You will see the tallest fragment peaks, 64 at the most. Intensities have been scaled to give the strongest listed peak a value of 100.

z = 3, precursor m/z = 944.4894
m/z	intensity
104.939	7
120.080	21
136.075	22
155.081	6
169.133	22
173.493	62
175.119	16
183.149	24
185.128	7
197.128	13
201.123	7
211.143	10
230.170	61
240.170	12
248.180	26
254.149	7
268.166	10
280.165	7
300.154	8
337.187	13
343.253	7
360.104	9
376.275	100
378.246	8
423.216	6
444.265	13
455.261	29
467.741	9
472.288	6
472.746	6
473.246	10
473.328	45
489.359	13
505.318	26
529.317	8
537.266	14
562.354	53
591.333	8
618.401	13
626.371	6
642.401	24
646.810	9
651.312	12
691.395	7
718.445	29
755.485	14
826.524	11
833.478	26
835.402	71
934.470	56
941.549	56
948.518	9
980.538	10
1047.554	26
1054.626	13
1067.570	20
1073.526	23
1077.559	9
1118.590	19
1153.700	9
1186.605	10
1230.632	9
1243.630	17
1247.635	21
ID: [TMT6plex]-VDFEDVIAEPVGTYSFDGVWK[TMT6plex]
Match confidence: 99%
Mods: a TMT 6/10/11-plex tag on the N-terminus and a TMT 6/10/11-plex tag on K21
Calculated mass: 2830.4471 Da
Explained intensity: 49%
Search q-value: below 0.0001
Source protein: Caveolin-3 (CAV3, Q3ZDQ5)
Residues: 39-59
Precursor neutral mass: 2830.446 Da
Stretches of unproven order: V1-D2, E4-D5, P10-T13, G18-V19
Peak assignments: 376.275 y1; 562.354 y2; 718.445 y4; 833.478 y5; 980.538 y6; 1067.570 y7; 1230.632 y8; 444.265 b2; 591.333 b3; 835.402 b5; 934.470 b6; 1047.554 b7; 1118.590 b8; 1247.635 b9; 169.133 PV-28 internal; 185.128 IA internal; 197.128 PV internal; 254.149 PVG internal; 120.080 immonium F; 136.075 immonium Y; 230.170 whole tag

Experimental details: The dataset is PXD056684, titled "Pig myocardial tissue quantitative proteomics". The sample analysed here came from Sus scrofa domesticus. Sample details: strain: Large White; material: myocardial tissue. For digestion, trypsin was used. Which instrument and fragmentation? Orbitrap Fusion and HCD.